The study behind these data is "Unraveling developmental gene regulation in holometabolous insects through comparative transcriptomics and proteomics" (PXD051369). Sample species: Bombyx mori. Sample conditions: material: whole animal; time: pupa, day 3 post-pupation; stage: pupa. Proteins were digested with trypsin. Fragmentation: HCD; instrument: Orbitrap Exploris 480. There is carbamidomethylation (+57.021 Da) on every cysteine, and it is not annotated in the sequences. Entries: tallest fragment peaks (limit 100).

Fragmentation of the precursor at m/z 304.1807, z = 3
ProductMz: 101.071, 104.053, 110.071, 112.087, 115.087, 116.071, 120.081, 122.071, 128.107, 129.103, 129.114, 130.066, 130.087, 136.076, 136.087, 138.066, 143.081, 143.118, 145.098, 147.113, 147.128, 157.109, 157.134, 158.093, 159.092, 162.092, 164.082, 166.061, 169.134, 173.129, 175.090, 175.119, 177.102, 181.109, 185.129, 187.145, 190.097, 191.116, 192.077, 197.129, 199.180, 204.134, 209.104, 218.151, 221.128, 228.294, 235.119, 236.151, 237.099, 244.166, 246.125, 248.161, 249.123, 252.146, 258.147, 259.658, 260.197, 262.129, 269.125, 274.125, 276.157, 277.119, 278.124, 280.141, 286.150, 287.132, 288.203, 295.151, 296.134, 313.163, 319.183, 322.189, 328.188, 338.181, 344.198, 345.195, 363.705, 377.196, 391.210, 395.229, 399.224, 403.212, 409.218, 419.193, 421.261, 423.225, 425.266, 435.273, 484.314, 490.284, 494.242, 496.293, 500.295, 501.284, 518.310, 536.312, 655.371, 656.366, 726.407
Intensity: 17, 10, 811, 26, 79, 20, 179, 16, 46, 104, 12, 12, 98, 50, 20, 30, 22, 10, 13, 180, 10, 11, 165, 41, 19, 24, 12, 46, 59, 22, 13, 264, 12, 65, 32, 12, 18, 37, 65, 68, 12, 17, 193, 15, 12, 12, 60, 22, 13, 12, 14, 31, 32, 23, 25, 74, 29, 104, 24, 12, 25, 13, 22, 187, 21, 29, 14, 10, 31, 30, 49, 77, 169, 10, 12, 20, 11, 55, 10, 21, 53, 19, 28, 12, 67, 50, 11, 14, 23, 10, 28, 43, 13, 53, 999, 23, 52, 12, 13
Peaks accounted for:
y4 518.310
imm(H) 110.071
y1 175.119
int. AH 209.104
int. AAH 280.141
imm(F) 120.081
y5^2 328.188
a2 157.134
int. AA-CO 115.087
y2 322.189
y4^2 259.658
int. PV 197.129
y3 421.261
int. AH-CO 181.109
int. HP 235.119
int. PV-CO 169.134
int. AAHP 377.196
y4-NH3 501.284
y7^2 399.224
y5 655.371
y1-NH3 158.093
b2 185.129
imm(R-NH3) 112.087
int. AA 143.081
y6 726.407
imm(R) 129.114
int. PVF 344.198
y1-H2O 157.109
y6^2 363.705
b5 490.284
Call: LAAHPVFR
Probability correct: 99%
Modifications: none | Calculated mass: 909.5185 Da | Precursor error: +2.0 ppm | Bonds covered: 7 of 7 | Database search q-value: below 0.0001 | Precursor neutral mass: 909.520 Da